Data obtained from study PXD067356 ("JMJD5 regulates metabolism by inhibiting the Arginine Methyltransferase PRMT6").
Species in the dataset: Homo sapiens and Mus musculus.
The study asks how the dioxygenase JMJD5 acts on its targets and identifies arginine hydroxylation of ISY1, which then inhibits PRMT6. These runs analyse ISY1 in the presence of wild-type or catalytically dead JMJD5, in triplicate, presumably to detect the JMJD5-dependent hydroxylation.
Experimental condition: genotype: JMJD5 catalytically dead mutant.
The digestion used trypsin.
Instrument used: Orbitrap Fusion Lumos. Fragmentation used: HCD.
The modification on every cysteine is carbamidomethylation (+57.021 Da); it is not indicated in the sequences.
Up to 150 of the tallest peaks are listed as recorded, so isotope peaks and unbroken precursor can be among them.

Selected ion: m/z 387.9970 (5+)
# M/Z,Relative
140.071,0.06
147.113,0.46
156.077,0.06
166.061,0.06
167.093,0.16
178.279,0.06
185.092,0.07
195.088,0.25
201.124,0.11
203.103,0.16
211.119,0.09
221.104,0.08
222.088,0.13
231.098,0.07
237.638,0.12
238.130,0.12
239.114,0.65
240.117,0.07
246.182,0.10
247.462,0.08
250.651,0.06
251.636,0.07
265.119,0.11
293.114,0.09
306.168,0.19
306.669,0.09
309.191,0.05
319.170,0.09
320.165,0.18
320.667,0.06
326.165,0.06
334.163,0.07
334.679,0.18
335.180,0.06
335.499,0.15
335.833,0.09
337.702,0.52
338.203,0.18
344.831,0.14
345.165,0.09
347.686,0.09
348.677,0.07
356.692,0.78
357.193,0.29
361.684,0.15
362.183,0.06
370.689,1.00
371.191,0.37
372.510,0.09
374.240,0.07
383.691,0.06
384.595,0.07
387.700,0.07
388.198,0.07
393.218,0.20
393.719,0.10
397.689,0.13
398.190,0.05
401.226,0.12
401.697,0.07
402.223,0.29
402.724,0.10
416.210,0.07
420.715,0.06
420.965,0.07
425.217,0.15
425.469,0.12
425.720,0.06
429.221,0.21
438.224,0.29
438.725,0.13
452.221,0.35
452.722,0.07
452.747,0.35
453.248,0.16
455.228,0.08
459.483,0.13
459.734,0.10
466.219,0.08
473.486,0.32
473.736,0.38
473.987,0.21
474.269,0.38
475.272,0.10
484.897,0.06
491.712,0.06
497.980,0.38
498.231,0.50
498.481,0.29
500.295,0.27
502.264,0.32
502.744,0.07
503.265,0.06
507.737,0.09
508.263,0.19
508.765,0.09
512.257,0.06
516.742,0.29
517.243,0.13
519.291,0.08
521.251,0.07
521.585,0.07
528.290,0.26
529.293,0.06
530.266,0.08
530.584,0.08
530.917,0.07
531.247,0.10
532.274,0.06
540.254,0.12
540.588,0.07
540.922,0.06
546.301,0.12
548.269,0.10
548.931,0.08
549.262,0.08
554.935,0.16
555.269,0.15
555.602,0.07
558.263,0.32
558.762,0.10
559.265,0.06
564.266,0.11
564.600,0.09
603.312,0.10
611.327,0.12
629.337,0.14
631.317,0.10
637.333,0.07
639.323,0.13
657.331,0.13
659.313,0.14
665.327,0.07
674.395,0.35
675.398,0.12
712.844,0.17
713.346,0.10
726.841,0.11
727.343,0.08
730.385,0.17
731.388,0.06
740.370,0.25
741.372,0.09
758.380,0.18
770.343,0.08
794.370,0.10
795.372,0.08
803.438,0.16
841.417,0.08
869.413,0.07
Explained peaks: b6^2 (370.69), b2 (239.11), y7^2 (337.70), y1 (147.11), b6^2 iso1 (371.19), y7 (674.40), y9^2 (452.75), b7^2 (452.22), HHRA internal (502.26), b9-18^2 (558.26), y8^2 (402.22), b8^2 (516.74), b6 (740.37), y8-18^2 (393.22), y10-18^2 (508.26), y7^2 iso1 (338.20), y9^2 iso1 (453.25), y8 (803.44), b6-18^2 (361.68), b8^3 (344.83), b8^2 iso1 (517.24), y7 iso1 (675.40), b15^3 (564.27), b5 (603.31), y8^2 iso1 (402.72), y2 (246.18), y8-18^2 iso1 (393.72), b9-18^2 iso1 (558.76), y10-18^2 iso1 (508.77), b8^3 iso1 (345.17), a2 (211.12), b15^3 iso1 (564.60), b6 iso1 (741.37), b8-18^2 (507.74), b6^3 (247.46), b2-18 (221.10), prec-17^5 (384.60), y4 (374.24), b7^2 iso1 (452.72), b2 iso1 (240.12), b9-18^2 iso2 (559.27), b6-18^2 iso1 (362.18), HHRA internal iso1 (503.27), b4 (532.27), y6^2 (309.19)
First choice: THHRAHYETEGSRGAVK (prob. 0.99)
Modifications: none
Molecular formula: C81H126N30O26
Precursor mass error: +1.4 ppm
Bond coverage: 12 of 16
Residues whose order the peaks leave open: T1-H2, H3-R4, S12-R13, G14-A15